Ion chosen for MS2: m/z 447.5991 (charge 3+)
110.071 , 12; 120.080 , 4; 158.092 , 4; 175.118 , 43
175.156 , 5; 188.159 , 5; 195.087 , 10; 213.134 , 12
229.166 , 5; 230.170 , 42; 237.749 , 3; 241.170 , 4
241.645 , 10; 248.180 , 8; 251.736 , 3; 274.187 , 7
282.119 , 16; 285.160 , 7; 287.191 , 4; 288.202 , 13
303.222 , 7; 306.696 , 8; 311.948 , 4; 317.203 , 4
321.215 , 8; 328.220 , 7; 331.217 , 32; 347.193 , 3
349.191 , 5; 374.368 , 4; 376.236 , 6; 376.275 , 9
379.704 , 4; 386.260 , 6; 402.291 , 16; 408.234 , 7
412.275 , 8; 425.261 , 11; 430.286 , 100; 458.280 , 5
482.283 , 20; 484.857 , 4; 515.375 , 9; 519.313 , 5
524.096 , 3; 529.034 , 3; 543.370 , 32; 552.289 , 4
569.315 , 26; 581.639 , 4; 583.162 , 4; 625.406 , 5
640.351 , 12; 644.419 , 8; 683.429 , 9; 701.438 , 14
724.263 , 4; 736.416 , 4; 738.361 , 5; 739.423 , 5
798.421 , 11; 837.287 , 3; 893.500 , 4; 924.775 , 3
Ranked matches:
1. [+229.1629]-TVLTGASGHLR (prob. 99%)
Modifications: a TMT 6/10/11-plex tag on the N-terminus
Formula: C55[13C]4H102N17[15N]O17
Mass error: -1.5 ppm
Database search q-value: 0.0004
Protein: Complement C3 (C3, P01027)
Location: 75-85
Residues the ladder does not order: none
Fragment annotation: 430.286 is b2, 175.118 is y1, 230.170 is intact tag, 543.370 is b3, 331.217 is b1, 569.315 is y5, 482.283 is y4, 282.119 is int SGH, 402.291 is a2, 701.438 is b5, 288.202 is y2, 213.134 is y3++, 110.071 is immonium H, 640.351 is y6, 425.261 is y3, 798.421 is y8, 195.087 is int GH, 241.645 is y4++, 515.375 is a3, 683.429 is b5-H2O, 644.419 is b4, 412.275 is b2-H2O, 303.222 is a1, 408.234 is y3-NH3, 285.160 is y5++, 349.191 is y7++, 552.289 is y5-NH3, 158.092 is y1-NH3, 893.500 is y9-H2O

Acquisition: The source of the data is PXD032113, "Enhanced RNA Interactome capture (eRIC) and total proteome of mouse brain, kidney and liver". Organism of origin: Mus musculus. The sample: strain: C57BL/6J; genotype: wild type. Digestion was done with trypsin. Acquisition instrument: Orbitrap Fusion Lumos.